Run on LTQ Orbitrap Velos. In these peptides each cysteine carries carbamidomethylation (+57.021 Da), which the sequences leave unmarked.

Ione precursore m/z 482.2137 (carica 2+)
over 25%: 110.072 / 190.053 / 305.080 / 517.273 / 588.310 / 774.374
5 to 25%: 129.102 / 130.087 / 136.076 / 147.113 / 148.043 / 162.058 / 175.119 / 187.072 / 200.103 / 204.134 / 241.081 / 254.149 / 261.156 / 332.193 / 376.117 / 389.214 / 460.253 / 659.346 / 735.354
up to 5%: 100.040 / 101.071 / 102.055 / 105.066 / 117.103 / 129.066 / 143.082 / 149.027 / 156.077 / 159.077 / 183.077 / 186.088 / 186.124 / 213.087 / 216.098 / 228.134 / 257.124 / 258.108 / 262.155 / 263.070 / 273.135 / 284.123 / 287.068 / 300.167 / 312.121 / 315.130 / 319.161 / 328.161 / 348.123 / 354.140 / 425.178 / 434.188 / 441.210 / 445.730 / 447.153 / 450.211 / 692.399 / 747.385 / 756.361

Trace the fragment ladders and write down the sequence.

The precursor has m/z 482.2137 and charge 2+, which gives a neutral mass of 962.413 Da.

From a start of water plus a proton (19.018), the y ions read from the C-terminal end:
y1 147.113: +128.095 = K
y2 204.134: +57.021 = G
y3 261.156: +57.022 = G
y4 332.193: +71.037 = A
y5 389.214: +57.021 = G
y6 460.253: +71.039 = A
y7 517.273: +57.020 = G
y8 588.310: +71.037 = A
y9 659.346: +71.036 = A
y10 774.374: +115.028 = D
Remaining mass between the last y ion and MH+: 189.05 = M(+15.99) with the terminal +42.01

Beginning at a proton (1.007), read the b ions from the N-terminus:
b1 190.053: +189.046 = M(+15.99) with the terminal +42.01
b2 305.080: +115.027 = D
b3 376.117: +71.037 = A
b4 447.153: +71.036 = A

Sequence matched: (ac)-M(ox)DAAGAGAGGK (theoretical mass 962.413 Da).

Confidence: 99%
Labelled peaks: y1 147.113; y2 204.134; y3 261.156; y4 332.193; y5 389.214; y6 460.253; y7 517.273; y8 588.310; y9 659.346; y10 774.374; b1 190.053; b2 305.080; b3 376.117; b4 447.153; y1-H2O 129.102; y1-NH3 130.087; y2-H2O 186.124; y10-H2O 756.361; b2-CH4SO 241.081; b2-H2O 287.068; b3-CH4SO 312.121; a1 162.058; a3 348.123; precursor-CH4SO²⁺ 450.211; internal AG-CO 101.071; internal AG 129.066; internal AA 143.082; internal DA-CO 159.077; internal GAG 186.088; internal DA 187.072; internal AAG 200.103; internal AGAG 257.124; internal DAA 258.108; internal DAAG 315.130; y3 iso1 262.155